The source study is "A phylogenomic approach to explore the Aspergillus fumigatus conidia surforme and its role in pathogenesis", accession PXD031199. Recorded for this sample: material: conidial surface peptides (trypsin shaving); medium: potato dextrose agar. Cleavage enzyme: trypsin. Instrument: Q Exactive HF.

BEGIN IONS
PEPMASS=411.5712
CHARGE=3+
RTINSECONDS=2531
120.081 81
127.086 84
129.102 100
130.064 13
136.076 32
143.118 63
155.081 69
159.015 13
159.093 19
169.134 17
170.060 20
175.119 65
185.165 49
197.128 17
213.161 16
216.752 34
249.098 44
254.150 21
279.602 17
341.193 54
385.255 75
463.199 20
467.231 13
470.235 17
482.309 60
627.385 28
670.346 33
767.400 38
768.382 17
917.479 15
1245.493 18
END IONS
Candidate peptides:
* GPVIVPSLEHGK (0.99)
Modified residues: none; Theoretical neutral mass: 1231.6925 Da; Intensity explained: 36%; Bond coverage: 6 of 11; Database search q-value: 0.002; Neutral mass: 1231.692 Da; Specificity: one end was not made by the enzyme; Order not shown by the fragments: G1-P2, I4-V5, S7-L8, H10-K12
Fragment assignments:
- a2+, 127.086
- y1-H2O+, 129.102
- b2+, 155.081
- b3+, 254.150
- y3+, 341.193
- y4+, 470.235
- y6+, 670.346
- y7+, 767.400